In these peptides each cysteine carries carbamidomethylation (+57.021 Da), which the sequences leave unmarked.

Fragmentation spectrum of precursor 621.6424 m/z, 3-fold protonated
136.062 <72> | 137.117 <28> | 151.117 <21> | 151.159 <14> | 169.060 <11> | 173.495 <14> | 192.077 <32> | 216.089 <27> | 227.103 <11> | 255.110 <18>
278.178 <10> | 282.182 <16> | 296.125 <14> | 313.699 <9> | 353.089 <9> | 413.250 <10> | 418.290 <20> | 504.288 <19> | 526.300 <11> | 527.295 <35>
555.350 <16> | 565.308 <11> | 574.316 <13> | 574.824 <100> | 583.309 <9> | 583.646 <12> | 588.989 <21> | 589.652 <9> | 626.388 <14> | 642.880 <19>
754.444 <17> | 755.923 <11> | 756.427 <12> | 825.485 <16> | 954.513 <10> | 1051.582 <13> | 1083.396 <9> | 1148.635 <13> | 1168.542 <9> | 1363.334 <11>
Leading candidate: ANS[Phospho]PEK[Label:13C(6)15N(2)]PPEAGAAHK[Label:13C(6)15N(2)]PR[Label:13C(6)15N(4)]
Confidence in the match: 99%
PTMs: phosphorylation on S3, a heavy SILAC label on K6, a heavy SILAC label on K15 and a heavy SILAC label on R17 | Monoisotopic mass: 1861.9046 Da | Mass error: +0.4 ppm | Share of listed intensity explained: 54% | Backbone bonds with an ion: 11 of 16 | Protein match: Leucine-rich repeat and WD repeat-containing protein 1 (LRWD1, Q9UFC0) | Location: 210-226 | Taxon: Homo sapiens | Measured neutral mass: 1861.905 Da | Order not shown by the fragments: A1-S3, P4-E5, G11-A12, P16-R17
Ion assignments:
136.062 <72> <unassigned> | 137.117 <28> <unassigned> | 151.117 <21> <unassigned> | 151.159 <14> <unassigned> | 169.060 <11> <b2-NH3> | 173.495 <14> <unassigned> | 192.077 <32> <unassigned> | 216.089 <27> <unassigned> | 227.103 <11> <int(PE)> | 255.110 <18> <b3-H3PO4>
278.178 <10> <y4++> | 282.182 <16> <y2> | 296.125 <14> <unassigned> | 313.699 <9> <y5++> | 353.089 <9> <b3> | 413.250 <10> <y8++> | 418.290 <20> <y3> | 504.288 <19> <y14+++> | 526.300 <11> <y10++> | 527.295 <35> <unassigned>
555.350 <16> <y4> | 565.308 <11> <unassigned> | 574.316 <13> <unassigned> | 574.824 <100> <y11++> | 583.309 <9> <unassigned> | 583.646 <12> <unassigned> | 588.989 <21> <p-H3PO4+++> | 589.652 <9> <unassigned> | 626.388 <14> <y5> | 642.880 <19> <y12++>
754.444 <17> <y7> | 755.923 <11> <y14++> | 756.427 <12> <y14++ M+1> | 825.485 <16> <y8> | 954.513 <10> <y9> | 1051.582 <13> <y10> | 1083.396 <9> <unassigned> | 1148.635 <13> <y11> | 1168.542 <9> <unassigned> | 1363.334 <11> <unassigned>

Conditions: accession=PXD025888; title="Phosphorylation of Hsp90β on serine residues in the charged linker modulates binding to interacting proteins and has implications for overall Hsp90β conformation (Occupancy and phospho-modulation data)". Organism: Homo sapiens. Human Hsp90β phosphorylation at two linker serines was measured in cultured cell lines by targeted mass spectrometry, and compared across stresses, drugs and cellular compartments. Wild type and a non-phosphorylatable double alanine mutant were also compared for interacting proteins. Data acquired on Orbitrap Fusion.